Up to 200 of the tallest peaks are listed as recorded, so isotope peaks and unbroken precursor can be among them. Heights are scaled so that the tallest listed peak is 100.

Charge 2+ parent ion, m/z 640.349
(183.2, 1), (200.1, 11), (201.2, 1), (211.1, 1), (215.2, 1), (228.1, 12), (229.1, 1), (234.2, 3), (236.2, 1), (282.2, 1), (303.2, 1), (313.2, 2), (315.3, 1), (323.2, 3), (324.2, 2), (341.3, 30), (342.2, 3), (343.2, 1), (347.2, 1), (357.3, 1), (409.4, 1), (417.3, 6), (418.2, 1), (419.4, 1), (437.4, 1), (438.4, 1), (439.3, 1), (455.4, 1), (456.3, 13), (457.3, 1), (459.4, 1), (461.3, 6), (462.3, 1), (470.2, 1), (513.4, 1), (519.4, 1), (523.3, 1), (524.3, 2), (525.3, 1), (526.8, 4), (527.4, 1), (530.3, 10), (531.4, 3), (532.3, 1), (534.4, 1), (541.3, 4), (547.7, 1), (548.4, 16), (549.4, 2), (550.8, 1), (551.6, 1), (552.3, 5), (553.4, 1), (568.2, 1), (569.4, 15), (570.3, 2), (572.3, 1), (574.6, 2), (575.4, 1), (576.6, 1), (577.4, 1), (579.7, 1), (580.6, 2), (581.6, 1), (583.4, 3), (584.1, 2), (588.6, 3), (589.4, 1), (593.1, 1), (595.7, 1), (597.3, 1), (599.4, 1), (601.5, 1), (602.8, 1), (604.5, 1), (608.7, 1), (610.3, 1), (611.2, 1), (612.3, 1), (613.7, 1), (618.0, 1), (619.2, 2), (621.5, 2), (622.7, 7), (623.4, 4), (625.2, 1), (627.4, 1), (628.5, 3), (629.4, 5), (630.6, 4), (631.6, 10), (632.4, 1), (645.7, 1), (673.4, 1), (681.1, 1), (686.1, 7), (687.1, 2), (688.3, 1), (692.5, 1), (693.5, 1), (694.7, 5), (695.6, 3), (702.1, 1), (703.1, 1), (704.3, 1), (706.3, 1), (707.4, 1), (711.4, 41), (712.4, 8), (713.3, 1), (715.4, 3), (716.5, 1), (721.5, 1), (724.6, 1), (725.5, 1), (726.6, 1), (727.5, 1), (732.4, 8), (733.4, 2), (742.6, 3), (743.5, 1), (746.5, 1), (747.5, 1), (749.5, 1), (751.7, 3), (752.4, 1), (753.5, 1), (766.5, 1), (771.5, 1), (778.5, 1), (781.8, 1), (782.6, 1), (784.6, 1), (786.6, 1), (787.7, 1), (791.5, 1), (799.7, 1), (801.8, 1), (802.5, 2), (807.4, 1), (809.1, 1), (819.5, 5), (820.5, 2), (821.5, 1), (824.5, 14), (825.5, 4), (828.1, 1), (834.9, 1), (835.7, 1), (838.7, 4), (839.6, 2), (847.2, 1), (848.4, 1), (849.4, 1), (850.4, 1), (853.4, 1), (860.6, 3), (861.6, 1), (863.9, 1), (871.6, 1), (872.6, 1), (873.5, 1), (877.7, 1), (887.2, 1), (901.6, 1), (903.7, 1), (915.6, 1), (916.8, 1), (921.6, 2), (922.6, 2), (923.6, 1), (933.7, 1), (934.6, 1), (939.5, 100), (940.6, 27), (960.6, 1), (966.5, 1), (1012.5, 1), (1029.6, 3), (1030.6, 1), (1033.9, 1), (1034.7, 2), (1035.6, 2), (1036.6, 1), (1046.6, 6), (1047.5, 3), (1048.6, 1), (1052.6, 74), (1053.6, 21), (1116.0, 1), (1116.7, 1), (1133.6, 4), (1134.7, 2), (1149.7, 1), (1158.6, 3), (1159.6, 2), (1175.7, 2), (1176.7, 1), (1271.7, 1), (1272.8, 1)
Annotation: y2+ 234.2, y4+ 461.3, y5+ 548.4, y6+ 711.4, y7+ 824.5, y8+ 939.5, y9+ 1052.6, y9++ 526.8, y10++ 583.4, b2+ 228.1, b3+ 341.3, b4+ 456.3, b5+ 569.4, b6+ 732.4, b7+ 819.5, b9+ 1046.6, b10+ 1133.6, y5-H2O+ 530.3, y8-H2O+ 921.6, y9-H2O+ 1034.7, b3-H2O+ 323.2, b5-NH3+ 552.3, b6-NH3+ 715.4, b9-NH3+ 1029.6, a2+ 200.1, a5+ 541.3, precursor-H2O++ 631.6, b4+ M+1 457.3, y4+ M+1 462.3, y5+ M+1 549.4, b5-NH3+ M+1 553.4, b5+ M+1 570.3, y6+ M+1 712.4, b6-NH3+ M+1 716.5, b6+ M+1 733.4, b7+ M+1 820.5, y7+ M+1 825.5, y8-H2O+ M+1 922.6, y8+ M+1 940.6, b9-NH3+ M+1 1030.6, b9+ M+1 1047.5, y9+ M+1 1053.6, b10+ M+1 1134.7
Call: NLIDIYSNLSK
Match confidence: 99%
Lower-ranked matches: none found
Chemical formula: C57H94N14O19
Theoretical neutral mass: 1278.6820 Da
Bonds covered: 9 of 10
From protein: Tryptophan--tRNA ligase (trpS, Q182U4)
Position in protein: 243-253

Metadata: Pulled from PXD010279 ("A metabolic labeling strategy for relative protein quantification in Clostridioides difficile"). The sample under study is from Clostridioides difficile 630. Protein cleavage by trypsin. The peptide ions were fragmented by CID; the mass spectrometer was LTQ Orbitrap Velos. Fragment masses are of low resolution, good to about 0.5 m/z.